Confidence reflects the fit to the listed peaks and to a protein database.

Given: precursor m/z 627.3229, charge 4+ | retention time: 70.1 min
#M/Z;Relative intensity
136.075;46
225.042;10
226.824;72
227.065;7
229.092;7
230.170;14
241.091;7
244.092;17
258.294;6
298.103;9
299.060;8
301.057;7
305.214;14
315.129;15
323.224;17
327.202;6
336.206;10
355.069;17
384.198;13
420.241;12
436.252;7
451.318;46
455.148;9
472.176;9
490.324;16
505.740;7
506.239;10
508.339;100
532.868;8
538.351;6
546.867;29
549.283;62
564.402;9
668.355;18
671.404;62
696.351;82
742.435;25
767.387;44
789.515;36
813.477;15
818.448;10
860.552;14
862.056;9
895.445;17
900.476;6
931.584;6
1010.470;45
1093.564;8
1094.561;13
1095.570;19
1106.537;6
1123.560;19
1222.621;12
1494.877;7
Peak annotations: 508.339 y2 | 696.351 b3 | 671.404 y3 | 549.283 b2 | 136.075 Y immonium | 451.318 y1 | 1010.470 b6 | 767.387 b4 | 742.435 y4 | 1123.560 b7 | 668.355 a3 | 895.445 b5 | 244.092 int QD | 813.477 y5 | 315.129 int AQD | 305.214 whole tag | 1222.621 b8 | 420.241 b1 | 336.206 y3++ | 472.176 int NNNE | 229.092 int NN | 327.202 int LVN | 1106.537 b7-NH3
Ranked matches:
1. (+304.21)-DEFAQDLVNNNEAAYGK(+304.21) - 99%
Error: -0.3 ppm | Matched intensity: 62% | Cleavages seen: 13 of 16 | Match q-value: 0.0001 | Protein: Aspartate--tRNA(Asp/Asn) ligase (aspS, Q6MI59) | Protein's organism: Bdellovibrio bacteriovorus | Observed mass: 2505.262 Da | Stretches of unproven order: N9-E12

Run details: The analysed material came from Bdellovibrio bacteriovorus HD100. Conditions of this sample: strain: HD100 and K-12 MG1655; material: cell pellet; genotype: wild type; medium: Ca/HEPES buffer. enzyme=trypsin. Acquisition was done on Orbitrap Fusion Lumos.